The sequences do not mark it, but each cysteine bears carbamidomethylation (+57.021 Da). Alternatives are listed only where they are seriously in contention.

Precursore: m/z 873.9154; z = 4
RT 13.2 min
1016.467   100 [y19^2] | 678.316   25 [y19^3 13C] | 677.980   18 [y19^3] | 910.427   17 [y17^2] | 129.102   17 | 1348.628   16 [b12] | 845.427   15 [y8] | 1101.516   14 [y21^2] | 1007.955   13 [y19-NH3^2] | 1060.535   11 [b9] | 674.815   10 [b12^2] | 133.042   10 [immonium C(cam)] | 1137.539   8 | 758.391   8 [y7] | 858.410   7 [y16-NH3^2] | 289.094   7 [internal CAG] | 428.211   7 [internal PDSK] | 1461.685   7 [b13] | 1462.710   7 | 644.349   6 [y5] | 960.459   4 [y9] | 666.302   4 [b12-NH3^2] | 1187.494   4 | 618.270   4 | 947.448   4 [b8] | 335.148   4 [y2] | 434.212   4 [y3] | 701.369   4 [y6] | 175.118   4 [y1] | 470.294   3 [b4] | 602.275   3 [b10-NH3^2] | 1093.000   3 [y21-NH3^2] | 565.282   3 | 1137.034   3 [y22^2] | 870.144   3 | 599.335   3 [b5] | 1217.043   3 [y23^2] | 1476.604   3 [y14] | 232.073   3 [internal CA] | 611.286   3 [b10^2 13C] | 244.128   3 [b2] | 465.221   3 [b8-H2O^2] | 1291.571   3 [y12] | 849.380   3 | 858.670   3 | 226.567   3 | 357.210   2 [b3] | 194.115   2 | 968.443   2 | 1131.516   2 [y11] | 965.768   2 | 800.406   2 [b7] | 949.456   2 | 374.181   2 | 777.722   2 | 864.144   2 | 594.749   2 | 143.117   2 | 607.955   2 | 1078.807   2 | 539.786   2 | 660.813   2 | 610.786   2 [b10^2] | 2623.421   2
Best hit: KDLLENSM[+15.9949]LCAGIPDSKKNACNGDSGGPLVCR 0.99
Chemical formula: C141H238N44O51S4; Error: +1.7 ppm; Share of listed intensity explained: 81%; Bond coverage: 23 of 31; Taxon: Homo sapiens; Order not shown by the fragments: K1-D2, N6-S7, P14-D15, S16-K18, N19-A20, N22-G23, P28-L29

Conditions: Species: Homo sapiens. Development of a multiplex selected reaction monitoring assay for 15 human tissue kallikreins using synthetic heavy-labeled peptides. Performance was tested on several mass spectrometers and on seminal plasma, sweat and cervico-vaginal fluid. The experiment used HCD for fragmentation.